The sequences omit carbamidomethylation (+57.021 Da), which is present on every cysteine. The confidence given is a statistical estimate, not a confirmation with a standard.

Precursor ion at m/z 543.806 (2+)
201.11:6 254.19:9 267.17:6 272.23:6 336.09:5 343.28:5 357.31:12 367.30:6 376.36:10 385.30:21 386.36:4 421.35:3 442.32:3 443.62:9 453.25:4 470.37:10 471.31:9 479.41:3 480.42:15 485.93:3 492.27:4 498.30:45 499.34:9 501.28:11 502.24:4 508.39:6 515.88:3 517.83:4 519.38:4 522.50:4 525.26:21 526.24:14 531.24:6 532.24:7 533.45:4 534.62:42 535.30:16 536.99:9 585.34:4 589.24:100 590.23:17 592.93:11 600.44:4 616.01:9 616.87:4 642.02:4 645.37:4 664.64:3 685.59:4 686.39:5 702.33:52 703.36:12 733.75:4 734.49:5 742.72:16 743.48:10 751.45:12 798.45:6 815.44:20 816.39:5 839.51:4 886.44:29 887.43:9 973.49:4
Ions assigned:
- 492.27: y4
- 589.24: y5
- 702.33: y6
- 815.44: y7
- 886.44: y8
- 443.62: y8^2
- 973.49: y9
- 201.11: b2
- 272.23: b3
- 385.30: b4
- 498.30: b5
- 839.51: b8
- 798.45: y7-NH3
- 254.19: b3-H2O
- 367.30: b4-H2O
- 357.31: a4
- 534.62: prec-H2O^2
- 386.36: b4 isotope
- 499.34: b5 isotope
- 590.23: y5 isotope
- 703.36: y6 isotope
- 816.39: y7 isotope
- 887.43: y8 isotope
Matches: {"LSALLPDETK": "very high, 99%"}
Chemical formula: C48H83N11O17 | Calculated mass: 1085.5968 Da | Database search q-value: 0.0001 | Measured neutral mass: 1085.597 Da | Order not fixed by the main ion series: D7-E8, T9-K10

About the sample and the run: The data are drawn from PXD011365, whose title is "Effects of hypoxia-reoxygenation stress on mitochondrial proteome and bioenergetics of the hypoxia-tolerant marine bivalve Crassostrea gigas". Taxon: Magallana gigas. The sample was digested using trypsin. Fragment m/z values are accurate only to about 0.5.